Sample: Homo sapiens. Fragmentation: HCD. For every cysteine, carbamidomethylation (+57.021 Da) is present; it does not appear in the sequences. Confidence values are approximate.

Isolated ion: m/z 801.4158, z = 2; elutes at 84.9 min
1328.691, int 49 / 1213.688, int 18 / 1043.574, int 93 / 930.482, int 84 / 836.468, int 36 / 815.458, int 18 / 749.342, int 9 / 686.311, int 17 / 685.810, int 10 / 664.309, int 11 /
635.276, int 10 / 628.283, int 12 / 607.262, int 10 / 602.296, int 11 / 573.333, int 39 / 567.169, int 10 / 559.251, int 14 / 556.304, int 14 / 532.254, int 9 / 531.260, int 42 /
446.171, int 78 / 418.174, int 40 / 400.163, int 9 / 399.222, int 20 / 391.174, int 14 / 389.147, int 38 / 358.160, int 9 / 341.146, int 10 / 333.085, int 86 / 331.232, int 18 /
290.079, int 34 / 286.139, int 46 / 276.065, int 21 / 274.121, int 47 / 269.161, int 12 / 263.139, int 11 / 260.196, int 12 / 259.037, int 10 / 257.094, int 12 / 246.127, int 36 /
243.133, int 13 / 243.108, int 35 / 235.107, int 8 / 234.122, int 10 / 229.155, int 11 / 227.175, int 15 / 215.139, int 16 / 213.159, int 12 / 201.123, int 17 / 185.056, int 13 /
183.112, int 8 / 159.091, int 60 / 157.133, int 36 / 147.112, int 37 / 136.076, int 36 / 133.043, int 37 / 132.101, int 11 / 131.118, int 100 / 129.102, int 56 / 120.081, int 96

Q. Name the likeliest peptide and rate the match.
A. LCDGLIDELNQALK
Match confidence: 0.99

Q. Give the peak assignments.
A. y1-H2O+ = 129.102, C(cam) immonium = 133.043, y1+ = 147.112, a2+ = 246.127, y2+ = 260.196, b2+ = 274.121, int(DGL) = 286.139, y3+ = 331.232, int(CDG) = 333.085, int(IDE) = 358.160, b3+ = 389.147, y7-H2O++ = 399.222, a4+ = 418.174, b4+ = 446.171, a5+ = 531.260, y5-NH3+ = 556.304, b5+ = 559.251, y5+ = 573.333, y7+ = 815.458, y8+ = 930.482, y9+ = 1043.574, y11+ = 1213.688, y12+ = 1328.691